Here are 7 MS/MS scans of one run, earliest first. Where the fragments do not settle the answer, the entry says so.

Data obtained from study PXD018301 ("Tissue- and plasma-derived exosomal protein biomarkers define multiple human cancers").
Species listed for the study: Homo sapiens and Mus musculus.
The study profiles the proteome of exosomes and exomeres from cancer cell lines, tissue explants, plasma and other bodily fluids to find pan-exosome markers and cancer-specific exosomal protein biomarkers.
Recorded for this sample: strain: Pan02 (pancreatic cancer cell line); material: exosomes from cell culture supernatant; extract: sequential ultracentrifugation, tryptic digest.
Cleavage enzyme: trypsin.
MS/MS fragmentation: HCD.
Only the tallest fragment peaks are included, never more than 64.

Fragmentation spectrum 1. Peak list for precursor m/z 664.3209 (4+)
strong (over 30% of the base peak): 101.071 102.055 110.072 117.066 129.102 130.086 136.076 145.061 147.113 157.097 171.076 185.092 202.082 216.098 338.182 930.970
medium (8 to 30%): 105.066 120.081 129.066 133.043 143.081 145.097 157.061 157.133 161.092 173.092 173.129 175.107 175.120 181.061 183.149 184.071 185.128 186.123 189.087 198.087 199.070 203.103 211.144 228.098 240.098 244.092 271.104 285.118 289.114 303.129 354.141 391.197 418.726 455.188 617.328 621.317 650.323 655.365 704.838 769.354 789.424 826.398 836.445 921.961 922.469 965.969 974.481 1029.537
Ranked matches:
#1 SGGSTTSQSPLLETC(+57.02)VPDRGREYR via the M+1 peak 0.90
Monoisotopic mass: 2652.2562 Da; Cleavages seen: 10 of 23
Assigned peaks:
y(1)	175.120
y(2)	338.182
y(6)	836.445
y(6)++	418.726
y(11)++	704.838
y(12)++	769.354
y(15)++	930.970
y(16)++	974.481
b(2)	145.061
b(3)	202.082
b(4)	289.114
y(15)-H2O++	921.961
y(16)-NH3++	965.969
b(3)-H2O	184.071
b(4)-H2O	271.104
a(2)	117.066
internal-SQS-H2O	285.118
internal-SQS	303.129
immonium Q	101.071
immonium E	102.055
immonium C(cam)	133.043
immonium Y	136.076
y(15)-H2O++ iso1	922.469

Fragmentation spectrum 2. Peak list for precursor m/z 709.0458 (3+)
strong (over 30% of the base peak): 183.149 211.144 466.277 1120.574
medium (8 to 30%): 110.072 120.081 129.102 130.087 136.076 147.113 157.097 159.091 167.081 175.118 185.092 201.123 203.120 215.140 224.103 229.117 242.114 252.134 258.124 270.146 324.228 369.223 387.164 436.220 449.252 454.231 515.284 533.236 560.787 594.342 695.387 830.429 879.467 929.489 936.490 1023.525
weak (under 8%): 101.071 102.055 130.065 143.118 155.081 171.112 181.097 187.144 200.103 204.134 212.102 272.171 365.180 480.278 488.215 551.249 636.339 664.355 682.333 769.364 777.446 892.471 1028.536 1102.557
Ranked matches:
#1 (+27.99)-LSPSPTAPILPSGPSTQPPPR 0.40
#2 LSPS(+27.99)PTAPILPSGPSTQPPPR 0.20
#3 LS(+27.99)PSPTAPILPSGPSTQPPPR 0.20
#4 LSPSPT(+27.99)APILPSGPSTQPPPR 0.05
Assigned peaks for the leading candidate:
y(1)	175.118
y(2)	272.171
y(3)	369.223
y(4)	466.277
y(5)	594.342
y(6)	695.387
y(8)	879.467
y(9)	936.490
y(10)	1023.525
y(11)	1120.574
y(11)++	560.787
b(2)	229.117
b(7)	682.333
b(9)	892.471
y(4)-NH3	449.252
y(11)-H2O	1102.557
a(2)	201.123
internal-PSG-H2O	224.103
internal-PSG	242.114
internal-PTA-H2O	252.134
internal-PTA	270.146
internal-PIL	324.228
internal-PSPTA	454.231
internal-PTAPI	480.278
immonium Q	101.071

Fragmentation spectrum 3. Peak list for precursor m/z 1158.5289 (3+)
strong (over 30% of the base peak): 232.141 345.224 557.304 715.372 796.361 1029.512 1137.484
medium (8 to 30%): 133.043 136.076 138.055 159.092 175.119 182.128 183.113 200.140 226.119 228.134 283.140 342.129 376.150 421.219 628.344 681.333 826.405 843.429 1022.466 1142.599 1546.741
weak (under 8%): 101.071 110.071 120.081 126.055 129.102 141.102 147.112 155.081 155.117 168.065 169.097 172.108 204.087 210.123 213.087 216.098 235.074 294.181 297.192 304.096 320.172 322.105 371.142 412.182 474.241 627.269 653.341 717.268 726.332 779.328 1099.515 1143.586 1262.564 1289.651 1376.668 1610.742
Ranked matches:
#1 RYTPYDPEDPGQETNVSM(+15.99)SFIWQSAPDIGR via the M+1 peak 0.80
#2 RYTPYDPEDP(+15.99)GQETNVSMSFIWQSAPDIGR via the M+1 peak 0.10
Assigned peaks for the leading candidate:
y(1)	175.119
y(2)	232.141
y(3)	345.224
y(5)	557.304
y(6)	628.344
y(7)	715.372
y(8)	843.429
y(9)	1029.512
y(10)	1142.599
y(11)	1289.651
b(2)	320.172
b(3)	421.219
b(5)	681.333
b(6)	796.361
b(8)	1022.466
b(9)	1137.484
y(8)-NH3	826.405
b(6)-NH3	779.328
a(5)	653.341
internal-AP-CO	141.102
internal-PG	155.081
internal-AP	169.097
internal-DP	213.087
internal-TN	216.098
internal-SM(+15.99)	235.074
internal-PGQ	283.140
internal-SM(+15.99)S-H2O	304.096
internal-SM(+15.99)S	322.105
internal-DPE	342.129
internal-PYD	376.150
internal-PGQE	412.182
internal-PGQETN	627.269
internal-PYDPED	717.268
immonium Q	101.071
immonium F	120.081
immonium Y	136.076
immonium W	159.092

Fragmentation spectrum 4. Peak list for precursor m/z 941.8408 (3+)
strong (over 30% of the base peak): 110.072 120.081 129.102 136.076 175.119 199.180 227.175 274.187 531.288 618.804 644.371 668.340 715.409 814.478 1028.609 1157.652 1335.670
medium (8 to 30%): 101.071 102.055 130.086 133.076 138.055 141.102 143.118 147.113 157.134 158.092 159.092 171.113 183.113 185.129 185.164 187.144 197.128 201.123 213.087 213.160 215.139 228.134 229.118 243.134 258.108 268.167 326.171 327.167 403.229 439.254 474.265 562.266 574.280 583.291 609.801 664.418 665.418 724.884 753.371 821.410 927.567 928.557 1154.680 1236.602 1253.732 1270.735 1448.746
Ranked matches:
#1 IAGC(+57.02)LH(+57.02)MTVETAVLIETLVALGAEVR 0.20
#2 (+57.02)-IAGC(+57.02)LHMTVETAVLIETLVALGAEVR 0.20
#3 IAGC(+57.02)LHM(+57.02)TVETAVLIETLVALGAEVR 0.15
#4 IAGC(+57.02)LHMTVE(+57.02)TAVLIETLVALGAEVR 0.05
Assigned peaks for the leading candidate:
y(1)	175.119
y(2)	274.187
y(3)	403.229
y(4)	474.265
y(5)	531.288
y(6)	644.371
y(7)	715.409
y(8)	814.478
y(9)	927.567
y(10)	1028.609
y(11)	1157.652
y(12)	1270.735
b(2)	185.129
y(1)-NH3	158.092
a(2)	157.134
internal-AV-CO	143.118
internal-AV	171.113
internal-TV-H2O	183.113
internal-VL-CO	185.164
internal-TL-CO	187.144
internal-TL-H2O	197.128
internal-LI-CO	199.180
internal-TV	201.123
internal-VL	213.160
internal-TL	215.139
internal-LI	227.175
internal-VE	229.118
internal-IE	243.134
internal-GAE	258.108
immonium E	102.055
immonium H	110.072

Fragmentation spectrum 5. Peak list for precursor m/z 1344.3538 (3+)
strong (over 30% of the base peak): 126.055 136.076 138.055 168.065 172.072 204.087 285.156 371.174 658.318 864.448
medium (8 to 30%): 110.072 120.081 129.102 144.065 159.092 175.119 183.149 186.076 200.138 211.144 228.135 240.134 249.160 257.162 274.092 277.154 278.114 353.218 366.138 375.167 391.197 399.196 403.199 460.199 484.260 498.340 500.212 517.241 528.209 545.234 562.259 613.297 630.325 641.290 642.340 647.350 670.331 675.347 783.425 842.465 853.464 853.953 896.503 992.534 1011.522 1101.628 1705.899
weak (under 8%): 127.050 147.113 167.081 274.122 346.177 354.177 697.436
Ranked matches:
#1 GNIYNIPIC(+57.02)LWLLDTYPYNPPIC(+57.02)FVKPTSSMTIK via the M+2 peak 0.60
Assigned peaks:
y(1)	147.113
y(8)	864.448
y(9)	992.534
y(15)	1705.899
b(2)	172.072
b(3)	285.156
b(5)	562.259
b(6)	675.347
y(1)-H2O	129.102
b(5)-NH3	545.234
b(6)-NH3	658.318
a(3)	257.162
a(6)	647.350
internal-MTI	346.177
internal-PIC(+57.02)	371.174
internal-PYN	375.167
internal-NIY	391.197
internal-C(+57.02)LW	460.199
internal-IPIC(+57.02)	484.260
internal-PIC(+57.02)LWL	783.425
immonium F	120.081
immonium Y	136.076
immonium W	159.092

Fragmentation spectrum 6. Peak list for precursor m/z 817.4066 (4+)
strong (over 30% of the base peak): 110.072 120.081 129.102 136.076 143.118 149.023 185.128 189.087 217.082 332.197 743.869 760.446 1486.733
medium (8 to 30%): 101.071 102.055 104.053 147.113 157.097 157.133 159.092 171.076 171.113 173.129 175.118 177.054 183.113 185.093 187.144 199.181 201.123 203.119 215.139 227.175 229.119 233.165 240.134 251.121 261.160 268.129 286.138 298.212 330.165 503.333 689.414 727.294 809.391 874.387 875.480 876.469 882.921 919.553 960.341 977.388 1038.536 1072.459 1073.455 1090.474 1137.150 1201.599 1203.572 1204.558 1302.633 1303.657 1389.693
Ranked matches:
#1 SELSGNMEELILALFMPSTYYDAWSLRK via the M+2 peak 0.99
Monoisotopic mass: 3263.5883 Da; Cleavages seen: 15 of 27
Assigned peaks:
y(1)	147.113
y(4)	503.333
y(5)	689.414
y(6)	760.446
y(7)	875.480
y(8)	1038.536
y(9)	1201.599
y(11)	1389.693
y(12)	1486.733
y(12)++	743.869
y(13)++	809.391
y(14)++	882.921
b(2)	217.082
b(3)	330.165
b(9)	977.388
b(10)	1090.474
y(1)-H2O	129.102
b(10)-H2O	1072.459
b(10)-NH3	1073.455
a(2)	189.087
internal-PS-CO	157.097
internal-LA-CO	157.133
internal-LS-CO	173.129
internal-LS-H2O	183.113
internal-PS	185.093
internal-LA	185.128
internal-LI-CO	199.181
internal-LS	201.123
internal-LI	227.175
internal-LF-CO	233.165
internal-LF	261.160
internal-PST-H2O	268.129
internal-PST	286.138
internal-ILA	298.212
internal-ALF	332.197
internal-PSTYYD	727.294
immonium E	102.055
immonium M	104.053
immonium F	120.081
immonium Y	136.076
immonium W	159.092

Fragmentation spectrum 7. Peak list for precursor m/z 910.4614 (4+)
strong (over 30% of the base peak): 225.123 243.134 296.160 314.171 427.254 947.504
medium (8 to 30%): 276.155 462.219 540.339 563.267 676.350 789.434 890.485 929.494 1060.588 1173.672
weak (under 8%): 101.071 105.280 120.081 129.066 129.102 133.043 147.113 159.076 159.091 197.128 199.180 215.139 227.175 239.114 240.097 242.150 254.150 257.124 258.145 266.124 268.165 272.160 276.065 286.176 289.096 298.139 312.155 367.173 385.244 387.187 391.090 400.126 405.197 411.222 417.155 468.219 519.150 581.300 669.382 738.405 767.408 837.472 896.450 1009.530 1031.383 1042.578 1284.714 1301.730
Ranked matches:
#1 (+27.99)-LTALIESVLTTHQPTWDDC(+57.02)QQLLGTLLTGEEK 0.90
Monoisotopic mass: 3637.8185 Da; Cleavages seen: 17 of 31
Assigned peaks:
y(1)	147.113
y(2)	276.155
y(3)	405.197
y(4)	462.219
y(5)	563.267
y(6)	676.350
y(7)	789.434
y(8)	890.485
y(9)	947.504
y(10)	1060.588
y(11)	1173.672
y(12)	1301.730
b(2)	243.134
b(3)	314.171
b(4)	427.254
b(5)	540.339
b(6)	669.382
y(1)-H2O	129.102
y(2)-H2O	258.145
y(3)-H2O	387.187
y(9)-H2O	929.494
y(10)-H2O	1042.578
y(12)-NH3	1284.714
b(2)-H2O	225.123
b(3)-H2O	296.160
b(7)-H2O	738.405
b(8)-H2O	837.472
a(2)	215.139
a(3)	286.176
internal-GT	159.076
internal-LI-CO	199.180
internal-LI	227.175
internal-TH	239.114
internal-QL	242.150
internal-LGT-H2O	254.150
internal-QQ	257.124
internal-HQ	266.124
internal-LGT	272.160
internal-DC(+57.02)	276.065
internal-C(+57.02)Q	289.096
internal-THQ	367.173
internal-LLGT	385.244
internal-DDC(+57.02)	391.090
internal-C(+57.02)QQ	417.155
internal-TTHQ	468.219
internal-DDC(+57.02)Q	519.150
immonium Q	101.071
immonium C(cam)	133.043
immonium W	159.091